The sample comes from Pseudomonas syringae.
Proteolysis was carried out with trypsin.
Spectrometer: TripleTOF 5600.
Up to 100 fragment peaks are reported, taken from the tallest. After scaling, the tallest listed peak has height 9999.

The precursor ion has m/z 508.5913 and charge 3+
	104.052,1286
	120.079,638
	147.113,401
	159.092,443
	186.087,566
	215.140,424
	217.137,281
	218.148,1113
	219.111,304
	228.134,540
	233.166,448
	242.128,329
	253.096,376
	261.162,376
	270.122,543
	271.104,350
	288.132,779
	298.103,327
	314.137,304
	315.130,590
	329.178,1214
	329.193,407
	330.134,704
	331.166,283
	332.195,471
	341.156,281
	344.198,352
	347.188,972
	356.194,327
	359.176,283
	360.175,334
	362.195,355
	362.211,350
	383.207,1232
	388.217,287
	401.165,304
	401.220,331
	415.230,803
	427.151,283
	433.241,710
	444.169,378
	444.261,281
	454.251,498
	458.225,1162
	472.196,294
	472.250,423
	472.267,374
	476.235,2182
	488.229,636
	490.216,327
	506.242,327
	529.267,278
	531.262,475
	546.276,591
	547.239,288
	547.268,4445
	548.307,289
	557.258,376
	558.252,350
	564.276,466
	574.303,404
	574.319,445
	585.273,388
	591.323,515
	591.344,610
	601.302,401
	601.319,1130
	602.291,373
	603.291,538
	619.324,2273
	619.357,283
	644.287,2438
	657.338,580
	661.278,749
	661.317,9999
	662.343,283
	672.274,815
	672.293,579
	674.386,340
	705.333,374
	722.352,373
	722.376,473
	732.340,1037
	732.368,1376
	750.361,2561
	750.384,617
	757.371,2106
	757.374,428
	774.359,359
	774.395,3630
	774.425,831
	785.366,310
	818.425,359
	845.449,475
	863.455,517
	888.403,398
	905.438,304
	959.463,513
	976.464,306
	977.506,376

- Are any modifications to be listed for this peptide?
  None to report.

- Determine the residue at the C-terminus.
  That is lysine (K).

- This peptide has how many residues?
  The peptide is 13 residues long.

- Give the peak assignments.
  104.052 M immonium | 120.079 F immonium | 147.113 y1 | 159.092 W immonium | 186.087 int NA | 215.140 int TL | 218.148 y2 | 219.111 int FA | 228.134 int LN | 233.166 int LF-CO | 261.162 int LF | 270.122 b2-H2O | 288.132 b2 | 315.130 int NAE | 329.178 y3-H2O | 331.166 y6++ | 332.195 int LFA | 347.188 y3 | 359.176 int MLN | 383.207 b3-H2O | 401.165 int AEEA | 401.220 b3 | 433.241 int TLFA | 444.169 int NAEE | 458.225 y4-H2O | 476.235 y4 | 529.267 y5-H2O | 547.268 y5 | 601.319 b5-H2O | 619.324 b5 | 644.287 y6-NH3 | 661.317 y6 | 732.340 b6-H2O | 750.361 b6 | 757.374 y7-NH3 | 774.395 y7 | 845.449 b7-H2O | 863.455 b7 | 888.403 y8-NH3 | 905.438 y8 | 959.463 b8-H2O | 976.464 y9 | 977.506 b8

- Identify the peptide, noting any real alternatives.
  WTLFAMLNAEEAK (prob. 99%)

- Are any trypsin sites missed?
  It has none.

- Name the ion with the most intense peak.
  Identity of m/z 661.317: y6 - the last 6 residues (NAEEAK), charge 1+.

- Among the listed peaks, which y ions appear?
  y1, y2, y3, y4, y5, y6, y7, y8 and y9.